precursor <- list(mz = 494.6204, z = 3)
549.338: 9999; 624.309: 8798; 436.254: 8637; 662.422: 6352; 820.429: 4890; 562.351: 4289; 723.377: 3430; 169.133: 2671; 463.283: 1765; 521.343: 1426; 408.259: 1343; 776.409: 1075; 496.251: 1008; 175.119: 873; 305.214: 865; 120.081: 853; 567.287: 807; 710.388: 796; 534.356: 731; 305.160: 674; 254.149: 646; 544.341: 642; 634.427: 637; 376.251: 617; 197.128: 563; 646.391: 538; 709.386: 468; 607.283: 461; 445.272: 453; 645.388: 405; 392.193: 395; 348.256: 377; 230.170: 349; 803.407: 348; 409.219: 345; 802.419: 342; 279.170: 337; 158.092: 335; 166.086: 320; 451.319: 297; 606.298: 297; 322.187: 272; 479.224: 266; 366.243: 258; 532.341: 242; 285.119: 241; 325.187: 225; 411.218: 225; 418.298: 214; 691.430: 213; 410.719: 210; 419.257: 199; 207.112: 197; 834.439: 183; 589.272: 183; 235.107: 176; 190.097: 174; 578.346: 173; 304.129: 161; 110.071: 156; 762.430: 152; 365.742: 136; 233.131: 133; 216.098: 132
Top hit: [TMTpro]-MILPVGASSFR, very high, 99%
Mods: a TMTpro tag on the N-terminus
Matched intensity: 78%
Cleavages seen: 10 of 10
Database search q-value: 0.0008
Order not fixed by the main ion series: none
Matched peaks:
549.338: 9999 [b2]; 624.309: 8798 [y6]; 436.254: 8637 [b1]; 662.422: 6352 [b3]; 820.429: 4890 [y8]; 562.351: 4289 [none]; 723.377: 3430 [y7]; 169.133: 2671 [internal-PV-CO]; 463.283: 1765 [none]; 521.343: 1426 [a2]; 408.259: 1343 [a1]; 776.409: 1075 [none]; 496.251: 1008 [y4]; 175.119: 873 [y1]; 305.214: 865 [cleaved tag]; 120.081: 853 [immonium F]; 567.287: 807 [y5]; 710.388: 796 [none]; 534.356: 731 [none]; 305.160: 674 [y2-NH3]; 254.149: 646 [internal-PVG]; 544.341: 642 [none]; 634.427: 637 [a3]; 376.251: 617 [none]; 197.128: 563 [internal-PV]; 646.391: 538 [none]; 709.386: 468 [none]; 607.283: 461 [y6-NH3]; 445.272: 453 [none]; 645.388: 405 [none]; 392.193: 395 [y3-NH3]; 348.256: 377 [none]; 230.170: 349 [none]; 803.407: 348 [y8-NH3]; 409.219: 345 [y3]; 802.419: 342 [y8-H2O]; 279.170: 337 [none]; 158.092: 335 [y1-NH3]; 166.086: 320 [none]; 451.319: 297 [none]; 606.298: 297 [y6-H2O]; 322.187: 272 [y2]; 479.224: 266 [y4-NH3]; 366.243: 258 [none]; 532.341: 242 [none]; 285.119: 241 [none]; 325.187: 225 [internal-PVGA]; 411.218: 225 [none]; 418.298: 214 [none]; 691.430: 213 [none]; 410.719: 210 [y8 2+]; 419.257: 199 [none]; 207.112: 197 [internal-SF-CO]; 834.439: 183 [none]; 589.272: 183 [none]; 235.107: 176 [internal-SF]; 190.097: 174 [none]; 578.346: 173 [none]; 304.129: 161 [none]; 110.071: 156 [none]; 762.430: 152 [none]; 365.742: 136 [none]; 233.131: 133 [none]; 216.098: 132 [internal-GAS]

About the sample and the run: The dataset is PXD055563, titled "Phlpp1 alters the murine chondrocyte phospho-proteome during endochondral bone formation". Species of origin: Mus musculus. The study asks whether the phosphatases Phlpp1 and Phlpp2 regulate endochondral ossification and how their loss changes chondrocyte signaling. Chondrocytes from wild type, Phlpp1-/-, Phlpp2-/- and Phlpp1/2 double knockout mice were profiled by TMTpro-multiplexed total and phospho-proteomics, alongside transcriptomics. Conditions of this sample: material: chondrocytes; extract: total protein (unenriched); fraction: 09. Protease for the digest: trypsin. Source instrument: Orbitrap Fusion Lumos.